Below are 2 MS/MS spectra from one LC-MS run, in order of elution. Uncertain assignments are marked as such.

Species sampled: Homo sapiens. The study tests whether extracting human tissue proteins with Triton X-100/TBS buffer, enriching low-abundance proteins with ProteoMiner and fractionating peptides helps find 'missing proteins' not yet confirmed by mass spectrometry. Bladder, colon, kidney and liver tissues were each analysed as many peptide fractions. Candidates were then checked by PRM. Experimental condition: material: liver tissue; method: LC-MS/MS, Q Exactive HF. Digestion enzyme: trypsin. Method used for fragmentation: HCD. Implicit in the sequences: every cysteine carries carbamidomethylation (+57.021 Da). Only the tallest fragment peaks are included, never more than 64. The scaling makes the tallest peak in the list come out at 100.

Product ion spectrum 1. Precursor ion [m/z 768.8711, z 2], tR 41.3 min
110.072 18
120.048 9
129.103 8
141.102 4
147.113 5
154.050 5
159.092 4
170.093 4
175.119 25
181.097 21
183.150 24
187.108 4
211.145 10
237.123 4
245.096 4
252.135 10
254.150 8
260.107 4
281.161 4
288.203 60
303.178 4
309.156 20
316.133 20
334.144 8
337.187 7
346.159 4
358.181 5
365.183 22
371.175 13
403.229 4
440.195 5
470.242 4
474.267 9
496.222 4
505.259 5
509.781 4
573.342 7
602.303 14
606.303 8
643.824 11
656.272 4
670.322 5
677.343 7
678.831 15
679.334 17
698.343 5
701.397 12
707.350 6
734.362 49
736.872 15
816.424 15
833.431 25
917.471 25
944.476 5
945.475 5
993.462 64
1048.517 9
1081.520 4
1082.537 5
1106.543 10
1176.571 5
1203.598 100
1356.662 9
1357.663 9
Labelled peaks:
175.119 → y1 +R
303.178 → y2 +Q
505.259 → y4 +AM
606.303 → y5 +T
677.343 → y6 +A
734.362 → y7 +G
833.431 → y8 +V
993.462 → y9 +C
1106.543 → y10 +I
1203.598 → y11 +P
602.303 → y11^2
187.108 → b2 +VS
334.144 → b3 +M[Oxidation]
316.133 → b3-H2O
736.872 → parent-CH4SO^2
183.150 → PI-CO internal
211.145 → PI internal
245.096 → M[Oxidation]P internal
260.107 → CV internal
358.181 → M[Oxidation]PI internal
371.175 → PIC internal
470.242 → PICV internal
Hits:
- VSM[Oxidation]PICVGATAMQR: 99%
Mods: oxidation on M3; Matched intensity: 50%; Cleavages seen: 11 of 13; Taxon: Homo sapiens; Stretches of unproven order: V1-S2, A11-M12

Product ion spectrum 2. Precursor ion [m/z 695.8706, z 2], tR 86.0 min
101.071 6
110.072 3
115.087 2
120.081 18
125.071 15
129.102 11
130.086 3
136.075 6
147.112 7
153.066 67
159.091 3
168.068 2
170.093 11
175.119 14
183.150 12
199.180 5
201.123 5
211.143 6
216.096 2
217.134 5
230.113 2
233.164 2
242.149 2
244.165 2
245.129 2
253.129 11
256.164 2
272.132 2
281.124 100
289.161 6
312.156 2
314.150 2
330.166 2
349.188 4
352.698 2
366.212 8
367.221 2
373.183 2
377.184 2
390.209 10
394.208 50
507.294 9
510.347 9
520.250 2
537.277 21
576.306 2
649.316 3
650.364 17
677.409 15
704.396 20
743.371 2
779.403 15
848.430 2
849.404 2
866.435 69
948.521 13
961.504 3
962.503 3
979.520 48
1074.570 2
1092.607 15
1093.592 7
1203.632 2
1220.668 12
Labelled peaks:
175.119 → y1 +R
289.161 → y2 +N
390.209 → y3 +T
537.277 → y4 +F
650.364 → y5 +L
779.403 → y6 +E
866.435 → y7 +S
979.520 → y8 +L
1092.607 → y9 +L
1220.668 → y10 +Q
272.132 → y2-NH3
373.183 → y3-NH3
520.250 → y4-NH3
848.430 → y7-H2O
849.404 → y7-NH3
961.504 → y8-H2O
1203.632 → y10-NH3
153.066 → b2-H2O
281.124 → b3-H2O
394.208 → b4-H2O
507.294 → b5-H2O
201.123 → LS internal
216.096 → TN internal
242.149 → QL internal
312.156 → LSE-H2O internal
330.166 → LSE internal
101.071 → imm(Q)
120.081 → imm(F)
962.503 → y8-H2O+i
Hits:
- [Acetyl]-AGQLLSELFTNR: 80%
- [Acetyl]-AGQLISELFTNR: 15%